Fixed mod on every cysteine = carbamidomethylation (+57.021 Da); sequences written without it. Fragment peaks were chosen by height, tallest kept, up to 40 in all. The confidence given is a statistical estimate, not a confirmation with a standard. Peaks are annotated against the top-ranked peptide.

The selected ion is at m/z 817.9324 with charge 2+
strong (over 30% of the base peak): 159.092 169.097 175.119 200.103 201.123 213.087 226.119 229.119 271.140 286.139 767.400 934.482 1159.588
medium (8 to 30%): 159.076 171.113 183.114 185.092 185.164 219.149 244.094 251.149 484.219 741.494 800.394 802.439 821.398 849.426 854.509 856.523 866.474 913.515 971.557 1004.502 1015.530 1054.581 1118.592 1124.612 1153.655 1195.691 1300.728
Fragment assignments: 175.119 is y1+ +R | 741.494 is y7+ | 856.523 is y8+ +D | 971.557 is y9+ +D | 1118.592 is y10+ +M[Oxidation] | 200.103 is b2+ +AQ | 271.140 is b3+ +A | 1153.655 is y11-CH4SO+ | 1300.728 is y12-CH4SO+
Suggested sequence: AQAFVM[Oxidation]DDVLLAGLR, 99%
Molecular formula: C72H119N19O22S
Error: +0.3 ppm
Bonds covered: 7 of 14
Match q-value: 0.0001
Protein: Glutamate/aspartate transport protein (ABC superfamily, peri_bind) high affinity periplasmic solute-binding protein (gltI, Q1LEI1)
Organism: Cupriavidus metallidurans
Precursor neutral mass: 1633.850 Da

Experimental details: The analysed material came from Cupriavidus metallidurans CH34. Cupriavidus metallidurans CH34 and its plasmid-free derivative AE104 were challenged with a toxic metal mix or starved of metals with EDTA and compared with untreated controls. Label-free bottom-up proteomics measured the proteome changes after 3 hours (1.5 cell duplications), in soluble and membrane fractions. Conditions of this sample: medium: Tris-buffered mineral salt medium with sodium gluconate. The peptides result from digestion with trypsin. Data were collected with HCD fragmentation on Orbitrap Exploris 480.